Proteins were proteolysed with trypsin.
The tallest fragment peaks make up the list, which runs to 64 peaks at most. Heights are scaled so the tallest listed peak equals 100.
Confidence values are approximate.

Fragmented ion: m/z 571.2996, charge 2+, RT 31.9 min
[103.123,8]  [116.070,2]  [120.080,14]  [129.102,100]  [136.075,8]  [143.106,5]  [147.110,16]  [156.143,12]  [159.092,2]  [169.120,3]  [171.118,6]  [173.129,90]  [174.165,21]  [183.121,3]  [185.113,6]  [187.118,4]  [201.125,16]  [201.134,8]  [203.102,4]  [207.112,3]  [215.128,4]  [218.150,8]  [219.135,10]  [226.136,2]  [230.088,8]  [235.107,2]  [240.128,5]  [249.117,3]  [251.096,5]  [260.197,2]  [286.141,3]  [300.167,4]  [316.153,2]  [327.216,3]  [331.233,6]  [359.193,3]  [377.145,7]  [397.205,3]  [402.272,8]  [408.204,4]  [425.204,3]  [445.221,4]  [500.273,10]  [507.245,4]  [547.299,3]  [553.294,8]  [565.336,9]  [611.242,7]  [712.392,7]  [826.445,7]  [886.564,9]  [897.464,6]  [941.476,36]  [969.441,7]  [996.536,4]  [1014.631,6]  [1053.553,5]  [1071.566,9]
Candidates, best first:
1. TVDNFYALAK - firm, 99%
Bond coverage: 8 of 9
Order taken from the database: T1-V2
Labelled peaks: imm F (120.080); y1-18 (129.102); imm Y (136.075); y1 (147.110); a2 (173.129); b2 (201.125); internal YA-28 (207.112); y2 (218.150); internal YA (235.107); b3 (316.153); y3 (331.233); internal DNF (377.145); y4 (402.272); y5 (565.336); y6 (712.392); y7 (826.445); y8 (941.476)